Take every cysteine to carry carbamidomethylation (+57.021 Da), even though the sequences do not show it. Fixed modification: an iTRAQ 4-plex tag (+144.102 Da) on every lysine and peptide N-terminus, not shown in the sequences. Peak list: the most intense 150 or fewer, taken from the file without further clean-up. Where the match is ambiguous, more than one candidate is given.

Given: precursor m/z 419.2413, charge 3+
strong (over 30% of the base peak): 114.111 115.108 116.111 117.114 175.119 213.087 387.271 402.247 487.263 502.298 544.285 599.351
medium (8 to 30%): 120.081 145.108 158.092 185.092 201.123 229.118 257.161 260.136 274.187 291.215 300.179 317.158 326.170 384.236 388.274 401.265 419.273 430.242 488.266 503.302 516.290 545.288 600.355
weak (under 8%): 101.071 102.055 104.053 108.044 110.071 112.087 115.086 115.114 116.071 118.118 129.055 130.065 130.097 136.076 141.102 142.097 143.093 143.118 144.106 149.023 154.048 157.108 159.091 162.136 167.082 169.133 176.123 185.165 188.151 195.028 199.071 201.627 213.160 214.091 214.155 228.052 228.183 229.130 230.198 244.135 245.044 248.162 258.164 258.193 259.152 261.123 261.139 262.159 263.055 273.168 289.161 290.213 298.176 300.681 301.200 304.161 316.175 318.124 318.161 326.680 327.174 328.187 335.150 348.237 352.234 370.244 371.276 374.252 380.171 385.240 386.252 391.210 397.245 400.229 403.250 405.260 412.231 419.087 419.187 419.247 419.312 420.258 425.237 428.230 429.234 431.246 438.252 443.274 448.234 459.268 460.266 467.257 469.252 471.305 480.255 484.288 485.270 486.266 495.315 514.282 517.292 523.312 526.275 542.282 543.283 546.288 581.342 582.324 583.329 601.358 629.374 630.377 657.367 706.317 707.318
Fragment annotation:
402.247: a3
502.298: y4
387.271: y3
544.285: b5
599.351: y5
175.119: y1
117.114: reporter
487.263: b4
116.111: reporter
213.087: internal PD
115.108: reporter
114.111: reporter
430.242: b3
326.170: internal LPD
257.161: y2-NH3
317.158: b2
260.136: b1
503.302: y4 isotope
300.179: y5++
274.187: y2
600.355: y5 isotope
185.092: internal PD-CO
516.290: a5
545.288: b5 isotope
145.108: cleaved tag
158.092: y1-NH3
201.123: internal DI-CO
388.274: y3 isotope
229.118: internal DI
488.266: b4 isotope
629.374: a6
185.165: internal IV-CO
403.250: a3 isotope
582.324: y5-NH3
485.270: y4-NH3
370.244: y3-NH3
213.160: internal IV
300.681: y5++ isotope
431.246: b3 isotope
214.091: internal PD isotope
425.237: internal PDIV
412.231: b3-H2O
176.123: y1 isotope
115.114: reporter
484.288: y4-H2O
112.087: immonium R-NH3
327.174: internal LPD isotope
328.187: internal DIV
469.252: b4-H2O
657.367: b6
601.358: y5 2nd isotope
318.161: b2 isotope
517.292: a5 isotope
459.268: a4
157.108: y1-H2O
261.139: b1 isotope
289.161: a2
630.377: a6 isotope
526.275: b5-H2O
258.164: y2-NH3 isotope
118.118: reporter isotope
546.288: b5 2nd isotope
583.329: y5-NH3 isotope
581.342: y5-H2O
Likeliest peptide: DGLGGLPDIVR, very high
Elemental formula: C52[13C]3H94N15[15N]O17
Calculated monoisotopic mass: 1254.7054 Da
Precursor error: -2.6 ppm
Matched intensity: 79%
Backbone bonds with an ion: 10 of 10
Neutral mass: 1254.702 Da

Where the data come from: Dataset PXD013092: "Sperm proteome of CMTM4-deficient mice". organism=Mus musculus. Recorded for this sample: material: sperm; itraq mix: Cmtm4 knockout and wild type. Enzyme used for proteolysis: trypsin. Source instrument: Q Exactive.